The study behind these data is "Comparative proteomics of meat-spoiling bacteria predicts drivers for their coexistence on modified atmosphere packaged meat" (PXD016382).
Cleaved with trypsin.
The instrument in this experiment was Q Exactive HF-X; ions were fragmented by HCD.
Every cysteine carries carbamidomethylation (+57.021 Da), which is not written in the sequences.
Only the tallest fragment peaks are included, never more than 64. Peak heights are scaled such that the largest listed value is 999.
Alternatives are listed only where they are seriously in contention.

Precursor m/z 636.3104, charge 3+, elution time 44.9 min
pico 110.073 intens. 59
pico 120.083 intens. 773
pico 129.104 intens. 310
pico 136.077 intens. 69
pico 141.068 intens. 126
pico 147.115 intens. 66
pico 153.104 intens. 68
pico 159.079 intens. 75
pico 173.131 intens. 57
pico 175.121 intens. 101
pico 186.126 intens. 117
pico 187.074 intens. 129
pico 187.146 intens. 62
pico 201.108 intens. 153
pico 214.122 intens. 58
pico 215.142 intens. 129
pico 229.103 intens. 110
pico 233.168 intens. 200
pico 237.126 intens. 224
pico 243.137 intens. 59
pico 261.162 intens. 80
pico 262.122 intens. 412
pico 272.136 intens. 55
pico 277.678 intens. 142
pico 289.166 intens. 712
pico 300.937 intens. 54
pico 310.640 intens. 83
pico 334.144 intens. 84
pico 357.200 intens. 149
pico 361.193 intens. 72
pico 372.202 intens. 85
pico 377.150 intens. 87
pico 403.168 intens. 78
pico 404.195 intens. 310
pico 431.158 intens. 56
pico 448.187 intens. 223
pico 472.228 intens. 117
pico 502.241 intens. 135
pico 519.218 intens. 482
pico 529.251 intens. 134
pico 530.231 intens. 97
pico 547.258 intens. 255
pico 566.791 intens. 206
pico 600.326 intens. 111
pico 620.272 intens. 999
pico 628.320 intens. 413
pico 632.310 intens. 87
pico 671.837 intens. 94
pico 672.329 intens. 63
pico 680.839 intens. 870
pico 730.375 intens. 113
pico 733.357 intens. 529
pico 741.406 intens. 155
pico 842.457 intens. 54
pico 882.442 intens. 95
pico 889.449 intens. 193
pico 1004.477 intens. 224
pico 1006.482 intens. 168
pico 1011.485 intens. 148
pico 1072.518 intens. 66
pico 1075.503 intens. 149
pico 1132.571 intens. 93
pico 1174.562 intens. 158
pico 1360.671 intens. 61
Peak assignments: 175.121 = y1 +R, 289.166 = y2 +N, 404.195 = y3 +D, 519.218 = y4 +N(+0.98), 620.272 = y5 +T, 310.640 = y5^2, 733.357 = y6 +I, 889.449 = y8 +GV, 1004.477 = y9 +D, 1132.571 = y10 +K, 566.791 = y10^2, 632.310 = y11^2 +M, 1360.671 = y12 +P, 680.839 = y12^2, 730.375 = y13^2 +V, 187.074 = b2 +AD, 334.144 = b3 +F, 448.187 = b4 +N, 547.258 = b5 +V, 1075.503 = b10, 1174.562 = b11 +V, 272.136 = y2-NH3, 671.837 = y12-H2O^2, 672.329 = y12-NH3^2, 431.158 = b4-NH3, 529.251 = b5-H2O, 530.231 = b5-NH3, 159.079 = a2, 186.126 = int(NV-CO), 187.146 = int(IT-CO), 201.108 = int(PM-CO), 214.122 = int(NV), 215.142 = int(IT), 229.103 = int(PM), 262.122 = int(FN), 357.200 = int(PMK), 361.193 = int(FNV), 377.150 = int(DFN), 472.228 = int(PMKD), 628.320 = int(PMKDGV), 120.083 = imm(F)
Suggested sequence: ADFNVPMKDGVITN(+0.98)DNR - high, 99%
Mods: deamidation on N14
Chemical formula: C80H127N23O29S
Theoretical neutral mass: 1905.8891 Da
Precursor error: +10.6 ppm
Matched intensity: 78%
Backbone bonds with an ion: 15 of 16